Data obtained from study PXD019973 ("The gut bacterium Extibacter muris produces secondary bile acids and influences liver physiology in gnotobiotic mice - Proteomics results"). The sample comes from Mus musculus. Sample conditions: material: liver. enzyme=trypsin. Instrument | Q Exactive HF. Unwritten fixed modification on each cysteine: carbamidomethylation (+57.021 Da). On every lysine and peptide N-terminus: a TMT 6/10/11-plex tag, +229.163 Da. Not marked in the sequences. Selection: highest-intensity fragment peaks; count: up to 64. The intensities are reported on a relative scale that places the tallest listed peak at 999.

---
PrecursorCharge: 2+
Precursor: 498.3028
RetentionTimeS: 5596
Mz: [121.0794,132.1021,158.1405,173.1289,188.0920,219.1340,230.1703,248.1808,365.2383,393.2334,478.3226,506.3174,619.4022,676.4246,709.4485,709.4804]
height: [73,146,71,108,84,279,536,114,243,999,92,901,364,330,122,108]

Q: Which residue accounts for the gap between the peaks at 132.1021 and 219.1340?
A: With a residue mass of 87.0320, serine (S) matches the gap of 87.0319.

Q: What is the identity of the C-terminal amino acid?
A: Residue: leucine or isoleucine (L/I).

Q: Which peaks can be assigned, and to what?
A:
393.23  b1
506.32  b2
230.17  intact tag
619.40  b3
676.42  b4
219.13  y2
365.24  a1
132.10  y1
478.32  a2

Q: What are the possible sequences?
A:
1) YLLGTSL (confidence 0.99)